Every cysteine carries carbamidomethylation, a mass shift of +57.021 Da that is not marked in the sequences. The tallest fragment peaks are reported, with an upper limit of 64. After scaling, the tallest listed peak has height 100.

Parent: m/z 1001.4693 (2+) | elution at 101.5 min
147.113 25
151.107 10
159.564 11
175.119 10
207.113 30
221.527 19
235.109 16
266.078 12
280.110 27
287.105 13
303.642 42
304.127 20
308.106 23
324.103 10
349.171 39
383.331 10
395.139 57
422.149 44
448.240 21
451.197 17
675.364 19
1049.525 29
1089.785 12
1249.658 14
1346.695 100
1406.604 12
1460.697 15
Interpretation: AYCFNPSLSTWNLVSDK
Confidence in the match: 0.99
Molecular formula: C90H132N22O28S
Monoisotopic mass: 2000.9302 Da
Precursor error: -3.1 ppm
Explained intensity: 67%
Protein match: Protein HIRA (HIRA, P54198)
Protein positions: 844-860
Protein's organism: Homo sapiens
Observed mass: 2000.924 Da
Order taken from the database: A1-Y2, F4-N5, P6-L8, S9-W11, N12-L13, S15-D16
What each peak is: [(147.113, "y1"), (207.113, "a2"), (235.109, "b2"), (280.110, "internal-CF-CO"), (308.106, "internal-CF"), (324.103, "internal-YC"), (349.171, "y3"), (395.139, "b3"), (422.149, "internal-CFN"), (448.240, "y4"), (675.364, "y6"), (1049.525, "y9"), (1346.695, "y12")]

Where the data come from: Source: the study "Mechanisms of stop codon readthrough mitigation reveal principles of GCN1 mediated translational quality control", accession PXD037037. Species in the dataset: Caenorhabditis elegans and Homo sapiens. The study examines how metazoan cells clear proteins made by stop codon readthrough into the 3′UTR, involving the BAG6 chaperone complex and the ribosome collision sensor GCN1. Proteomics covers affinity pull-downs (GFP-Trap interactome and mRNA pull-down of a YFP reporter) from C. elegans and samples from human HEK293 cells. Protease: trypsin. How were the spectra acquired? On Q Exactive HF, using HCD.